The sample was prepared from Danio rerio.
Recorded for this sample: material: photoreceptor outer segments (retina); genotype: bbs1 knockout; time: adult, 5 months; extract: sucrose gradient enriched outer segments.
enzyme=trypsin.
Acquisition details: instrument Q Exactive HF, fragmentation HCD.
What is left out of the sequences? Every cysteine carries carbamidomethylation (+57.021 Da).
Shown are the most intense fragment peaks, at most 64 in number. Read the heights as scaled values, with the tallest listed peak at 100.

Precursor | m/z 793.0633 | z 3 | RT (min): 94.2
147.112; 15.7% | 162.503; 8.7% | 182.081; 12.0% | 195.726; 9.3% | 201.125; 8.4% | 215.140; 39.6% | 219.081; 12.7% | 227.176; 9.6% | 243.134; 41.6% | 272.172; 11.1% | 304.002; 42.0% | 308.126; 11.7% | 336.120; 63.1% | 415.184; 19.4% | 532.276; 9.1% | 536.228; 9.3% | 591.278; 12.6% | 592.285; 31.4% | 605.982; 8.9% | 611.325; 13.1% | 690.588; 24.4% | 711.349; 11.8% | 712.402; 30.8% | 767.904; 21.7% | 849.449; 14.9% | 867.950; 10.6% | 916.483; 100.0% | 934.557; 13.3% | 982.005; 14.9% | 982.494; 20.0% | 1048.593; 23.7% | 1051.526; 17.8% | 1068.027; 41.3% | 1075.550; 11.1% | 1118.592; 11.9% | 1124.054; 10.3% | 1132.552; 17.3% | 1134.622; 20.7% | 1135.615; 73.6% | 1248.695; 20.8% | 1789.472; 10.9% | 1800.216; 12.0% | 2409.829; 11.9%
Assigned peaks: 272.17: y2, 712.40: y6, 849.45: y7, 1051.53: y9, 711.35: y12²⁺, 767.90: y13²⁺, 867.95: y15²⁺, 916.48: y16²⁺, 982.01: y17²⁺, 1068.03: y19²⁺, 1132.55: y20²⁺, 243.13: b2, 415.18: b4, 1124.05: y20-NH3²⁺, 215.14: a2, 201.13: int. SL, 227.18: int. LL
Ranked matches: {"IEGDMPSLLEQISDHPETLPR": "99%"}
Mods: none
Calculated monoisotopic mass: 2376.1631 Da
Mass error: +2.1 ppm
Species: Danio rerio
Precursor neutral mass: 2376.168 Da
Order not shown by the fragments: G3-D4, S7-L8, E10-I12, S13-D14, P16-L19, P20-R21